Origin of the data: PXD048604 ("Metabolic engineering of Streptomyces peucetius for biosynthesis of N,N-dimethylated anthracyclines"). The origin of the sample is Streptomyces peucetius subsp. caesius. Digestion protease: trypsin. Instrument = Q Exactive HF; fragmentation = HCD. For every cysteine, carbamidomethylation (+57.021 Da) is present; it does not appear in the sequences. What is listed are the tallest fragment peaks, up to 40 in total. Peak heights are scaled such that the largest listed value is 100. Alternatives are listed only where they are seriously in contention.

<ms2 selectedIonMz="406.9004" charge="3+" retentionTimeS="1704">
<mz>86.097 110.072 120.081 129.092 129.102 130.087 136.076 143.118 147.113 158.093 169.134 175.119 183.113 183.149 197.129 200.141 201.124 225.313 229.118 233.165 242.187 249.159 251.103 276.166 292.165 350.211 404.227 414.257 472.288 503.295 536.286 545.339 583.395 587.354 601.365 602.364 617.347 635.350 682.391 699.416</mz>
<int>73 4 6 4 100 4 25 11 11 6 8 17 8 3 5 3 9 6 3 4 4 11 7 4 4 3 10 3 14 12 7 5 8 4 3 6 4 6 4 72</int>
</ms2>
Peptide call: LDYKPVVQTR
Probability correct: 99%
Runners-up: none
Calculated monoisotopic mass: 1217.6768 Da
Bonds covered: 8 of 9
Protein match: Succinate dehydrogenase flavoprotein subunit (sdhA, A0ABY6ICP4)
Location: 567-576
Fragment matches: 86.097 -> imm. L/I, 136.076 -> imm. Y, 158.093 -> y1-NH3, 169.134 -> PV-CO internal, 175.119 -> y1, 197.129 -> PV internal, 201.124 -> a2, 229.118 -> b2, 276.166 -> y2, 292.165 -> YK internal, 350.211 -> y6++, 404.227 -> y3, 414.257 -> y7++, 503.295 -> y4, 602.364 -> y5, 682.391 -> y6-NH3, 699.416 -> y6